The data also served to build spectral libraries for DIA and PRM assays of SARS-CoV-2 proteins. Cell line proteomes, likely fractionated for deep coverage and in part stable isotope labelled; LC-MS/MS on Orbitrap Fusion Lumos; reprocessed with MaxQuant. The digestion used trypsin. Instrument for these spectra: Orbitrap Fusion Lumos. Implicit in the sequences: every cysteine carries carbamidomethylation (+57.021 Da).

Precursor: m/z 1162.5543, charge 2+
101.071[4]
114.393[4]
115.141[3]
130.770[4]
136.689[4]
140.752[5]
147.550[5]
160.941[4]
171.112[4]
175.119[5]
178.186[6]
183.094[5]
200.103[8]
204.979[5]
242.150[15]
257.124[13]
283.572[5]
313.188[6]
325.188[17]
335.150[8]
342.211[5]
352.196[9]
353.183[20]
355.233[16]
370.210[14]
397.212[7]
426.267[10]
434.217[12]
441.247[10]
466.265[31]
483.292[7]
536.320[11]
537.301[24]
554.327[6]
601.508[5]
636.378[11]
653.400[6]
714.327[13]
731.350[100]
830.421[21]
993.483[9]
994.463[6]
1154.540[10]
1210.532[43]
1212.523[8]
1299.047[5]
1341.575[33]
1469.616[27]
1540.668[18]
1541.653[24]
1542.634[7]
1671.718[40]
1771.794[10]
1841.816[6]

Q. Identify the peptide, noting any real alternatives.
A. {"QAGLLAVMAQMGCYVPAEVCR": 0.99}

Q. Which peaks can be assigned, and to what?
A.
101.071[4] a1
114.393[4] ?
115.141[3] ?
130.770[4] ?
136.689[4] ?
140.752[5] ?
147.550[5] ?
160.941[4] ?
171.112[4] internal GL
175.119[5] y1
178.186[6] ?
183.094[5] ?
200.103[8] b2
204.979[5] ?
242.150[15] internal AGL
257.124[13] b3
283.572[5] ?
313.188[6] ?
325.188[17] ?
335.150[8] y2
342.211[5] a4
352.196[9] b4-18
353.183[20] b4-17
355.233[16] internal AGLL
370.210[14] b4
397.212[7] ?
426.267[10] ?
434.217[12] y3
441.247[10] ?
466.265[31] b5-17
483.292[7] b5
536.320[11] b6-18
537.301[24] b6-17
554.327[6] b6
601.508[5] ?
636.378[11] b7-17
653.400[6] b7
714.327[13] y6-17
731.350[100] y6
830.421[21] y7
993.483[9] y8
994.463[6] ?
1154.540[10] ?
1210.532[43] y10
1212.523[8] ?
1299.047[5] ?
1341.575[33] y11
1469.616[27] ?
1540.668[18] y13
1541.653[24] ?
1542.634[7] ?
1671.718[40] y14
1771.794[10] ?
1841.816[6] y16

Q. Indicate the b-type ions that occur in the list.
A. b2, b3, b4, b5, b6 and b7.